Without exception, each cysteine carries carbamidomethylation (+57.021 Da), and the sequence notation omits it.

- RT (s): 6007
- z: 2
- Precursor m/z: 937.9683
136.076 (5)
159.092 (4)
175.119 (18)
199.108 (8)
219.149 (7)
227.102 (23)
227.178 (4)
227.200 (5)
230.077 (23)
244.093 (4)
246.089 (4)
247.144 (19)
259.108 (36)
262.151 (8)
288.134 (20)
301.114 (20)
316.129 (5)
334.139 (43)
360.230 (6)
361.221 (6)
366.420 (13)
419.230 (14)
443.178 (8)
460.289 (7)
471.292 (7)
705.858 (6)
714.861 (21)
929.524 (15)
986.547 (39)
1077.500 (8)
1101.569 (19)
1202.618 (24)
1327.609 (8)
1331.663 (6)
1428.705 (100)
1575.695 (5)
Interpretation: EFGLPETDGPLCVVVSR (near certain, 99%)
Modified residues: only the fixed ones
Share of listed intensity explained: 69%
Bond coverage: 11 of 16
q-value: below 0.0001
Protein match: Glycogen synthase (glgA, A1BAE6)
Species: Paracoccus denitrificans
Observed mass: 1873.922 Da
Residues whose order the peaks leave open: E1-G3, P10-V13
Fragment matches:
y1	175.119
y2	262.151
y3	361.221
y4	460.289
y8	929.524
y9	986.547
y10	1101.569
y11	1202.618
y12	1331.663
y13	1428.705
y13 2+	714.861
b3	334.139
y13-H2O 2+	705.858
b2-H2O	259.108
b3-H2O	316.129
int. PE-CO	199.108
int. PE	227.102
int. PETD	443.178

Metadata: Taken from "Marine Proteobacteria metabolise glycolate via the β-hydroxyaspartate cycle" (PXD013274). The sample comes from Paracoccus denitrificans PD1222. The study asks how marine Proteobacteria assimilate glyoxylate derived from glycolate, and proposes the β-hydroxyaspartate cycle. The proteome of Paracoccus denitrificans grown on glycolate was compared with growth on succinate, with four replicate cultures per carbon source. The sample: strain: PD1222; material: cells; time: mid-exponential phase; extract: SDS lysate, tryptic peptides (SP3). The enzyme used for digestion was trypsin. Acquisition was done on Q Exactive.